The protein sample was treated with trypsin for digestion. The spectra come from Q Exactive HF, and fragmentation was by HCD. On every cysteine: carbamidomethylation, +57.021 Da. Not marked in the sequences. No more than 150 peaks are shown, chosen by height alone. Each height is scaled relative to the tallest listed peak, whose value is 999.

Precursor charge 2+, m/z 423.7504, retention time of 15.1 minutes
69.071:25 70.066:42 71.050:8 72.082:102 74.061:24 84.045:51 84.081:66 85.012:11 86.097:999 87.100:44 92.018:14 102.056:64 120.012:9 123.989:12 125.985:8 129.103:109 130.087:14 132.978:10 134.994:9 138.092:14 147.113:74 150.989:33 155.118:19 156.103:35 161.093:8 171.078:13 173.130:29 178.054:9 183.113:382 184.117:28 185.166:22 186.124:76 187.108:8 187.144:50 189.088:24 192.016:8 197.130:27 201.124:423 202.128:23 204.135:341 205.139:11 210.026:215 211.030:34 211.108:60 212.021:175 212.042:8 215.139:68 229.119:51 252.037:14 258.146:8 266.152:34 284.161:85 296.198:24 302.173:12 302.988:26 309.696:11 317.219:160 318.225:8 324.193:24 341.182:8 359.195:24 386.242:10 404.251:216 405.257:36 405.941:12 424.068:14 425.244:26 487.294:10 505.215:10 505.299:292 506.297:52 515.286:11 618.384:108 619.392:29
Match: EVITSLGK, high, 99%
PTMs: none; Backbone bonds with an ion: 6 of 7; Observed mass: 845.486 Da; Specificity: one end was not made by the enzyme
Interpreted peaks:
  72.082 Imm-V
  74.061 Imm-T
  84.045 Imm-E-18
  84.081 Imm-K-17
  86.097 Imm-L/I
  87.100 Imm-L/I 13C
  102.056 a1
  129.103 y1-18
  130.087 y1-17
  147.113 y1
  161.093 internal TS-28
  171.078 internal TS-18
  186.124 y2-18
  187.108 y2-17
  187.144 internal IT-28
  189.088 internal TS
  197.130 internal IT-18
  201.124 a2
  202.128 a2 13C
  204.135 y2
  205.139 y2 13C
  211.108 b2-18
  215.139 internal IT
  229.119 b2
  258.146 internal SLG
  284.161 internal ITS-18
  302.173 internal ITS
  309.696 y6^2+
  317.219 y3
  318.225 y3 13C
  324.193 b3-18
  359.195 internal TSLG
  386.242 y4-18
  404.251 y4
  405.257 y4 13C
  505.299 y5
  618.384 y6
  619.392 y6 13C